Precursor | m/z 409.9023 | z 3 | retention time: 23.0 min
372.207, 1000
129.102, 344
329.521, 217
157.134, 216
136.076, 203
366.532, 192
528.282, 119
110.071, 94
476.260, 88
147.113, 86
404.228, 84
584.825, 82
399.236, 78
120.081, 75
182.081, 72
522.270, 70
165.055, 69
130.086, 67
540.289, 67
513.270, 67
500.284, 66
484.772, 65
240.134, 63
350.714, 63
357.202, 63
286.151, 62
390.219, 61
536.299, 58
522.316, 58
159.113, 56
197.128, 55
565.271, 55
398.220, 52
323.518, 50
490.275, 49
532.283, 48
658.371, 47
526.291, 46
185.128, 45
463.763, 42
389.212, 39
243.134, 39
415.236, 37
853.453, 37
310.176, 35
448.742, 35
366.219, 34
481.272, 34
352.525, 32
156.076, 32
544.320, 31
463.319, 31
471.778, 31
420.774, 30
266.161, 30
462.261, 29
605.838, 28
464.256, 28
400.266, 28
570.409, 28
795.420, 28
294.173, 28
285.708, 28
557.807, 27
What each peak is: y4+ (544.32); y5++ (350.71); y6++ (415.24); y7++ (471.78); y8++ (536.30); b2+ (286.15); b3+ (399.24); b4+ (528.28); b7++ (484.77); y2-NH3+ (243.13); b7-NH3++ (476.26); b8-NH3++ (540.29); a4+ (500.28); prec-NH3+++ (404.23)
Best hit: RELERQRQL
Probability: 0.99
Modified residues: none; Elemental formula: C50H90N20O16; Monoisotopic mass: 1226.6844 Da; Mass error: +0.6 ppm; Explained intensity: 17%; Protein's organism: Homo sapiens; Order not shown by the fragments: Q6-R7, Q8-L9

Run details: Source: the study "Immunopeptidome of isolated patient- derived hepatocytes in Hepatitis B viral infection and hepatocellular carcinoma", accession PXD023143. Source species: Homo sapiens. Sample details: extract: HLA-I bound peptides (immunoprecipitation). Sample preparation did not include digestion with a protease. Note that the data were acquired on Orbitrap Fusion Lumos with HCD fragmentation.